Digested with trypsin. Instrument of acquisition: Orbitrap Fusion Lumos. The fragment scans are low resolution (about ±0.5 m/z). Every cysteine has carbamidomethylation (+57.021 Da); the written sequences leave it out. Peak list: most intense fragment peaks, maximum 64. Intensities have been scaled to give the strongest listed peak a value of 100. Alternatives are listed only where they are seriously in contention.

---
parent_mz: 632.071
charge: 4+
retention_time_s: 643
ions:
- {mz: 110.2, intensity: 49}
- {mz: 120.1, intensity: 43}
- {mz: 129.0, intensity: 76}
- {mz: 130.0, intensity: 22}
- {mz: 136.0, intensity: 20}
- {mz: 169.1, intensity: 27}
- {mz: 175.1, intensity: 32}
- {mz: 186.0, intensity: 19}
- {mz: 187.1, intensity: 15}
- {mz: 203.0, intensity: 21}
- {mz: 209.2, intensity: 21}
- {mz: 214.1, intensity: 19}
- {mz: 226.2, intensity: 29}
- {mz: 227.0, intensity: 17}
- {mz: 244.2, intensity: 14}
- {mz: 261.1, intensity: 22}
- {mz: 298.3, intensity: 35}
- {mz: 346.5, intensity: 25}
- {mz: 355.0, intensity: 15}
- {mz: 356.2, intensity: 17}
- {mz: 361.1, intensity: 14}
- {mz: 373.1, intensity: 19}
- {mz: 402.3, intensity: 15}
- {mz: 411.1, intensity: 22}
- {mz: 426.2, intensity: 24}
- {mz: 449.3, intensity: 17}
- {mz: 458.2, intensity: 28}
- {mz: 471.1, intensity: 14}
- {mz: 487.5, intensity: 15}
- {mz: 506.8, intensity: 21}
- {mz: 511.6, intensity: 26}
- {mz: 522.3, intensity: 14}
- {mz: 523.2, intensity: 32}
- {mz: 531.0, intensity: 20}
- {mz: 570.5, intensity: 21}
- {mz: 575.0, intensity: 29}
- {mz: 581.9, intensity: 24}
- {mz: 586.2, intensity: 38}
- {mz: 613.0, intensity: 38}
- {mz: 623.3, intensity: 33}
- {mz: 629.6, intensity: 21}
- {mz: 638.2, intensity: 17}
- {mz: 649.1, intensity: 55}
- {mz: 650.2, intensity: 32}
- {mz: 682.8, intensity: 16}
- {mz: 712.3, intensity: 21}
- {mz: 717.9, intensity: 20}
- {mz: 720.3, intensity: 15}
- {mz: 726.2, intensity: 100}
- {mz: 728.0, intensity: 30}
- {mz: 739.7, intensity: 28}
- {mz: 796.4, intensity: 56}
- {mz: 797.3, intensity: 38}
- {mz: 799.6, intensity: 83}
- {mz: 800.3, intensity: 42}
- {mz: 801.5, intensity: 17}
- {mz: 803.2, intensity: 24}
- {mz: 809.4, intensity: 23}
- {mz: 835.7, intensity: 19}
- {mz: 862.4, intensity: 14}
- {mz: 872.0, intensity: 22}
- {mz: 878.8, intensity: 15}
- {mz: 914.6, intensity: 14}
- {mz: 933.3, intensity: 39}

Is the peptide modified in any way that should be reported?
No reportable modification.

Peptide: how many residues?
It has 20 residues.

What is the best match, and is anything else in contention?
* VNEKDVDKFLLYQHFSCNIR [99%]

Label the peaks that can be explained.
  110.2 H immonium
  120.1 F immonium
  136.0 Y immonium
  175.1 y1+
  186.0 a2+
  214.1 b2+
  402.3 y3+
  586.2 b5+
  613.0 y9++
  649.1 y5+
  726.2 y11++
  796.4 y6+
  797.3 y6+ M+1
  799.6 y12++
  800.3 b7+
  801.5 b7+ M+1
  933.3 y7+

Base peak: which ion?
The signal at m/z 726.2 is annotated y11++: the last 11 residues (LLYQHFSCNIR), charge 2+.

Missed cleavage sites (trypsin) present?
The enzyme failed to cut after K4 and K8, giving a count of 2.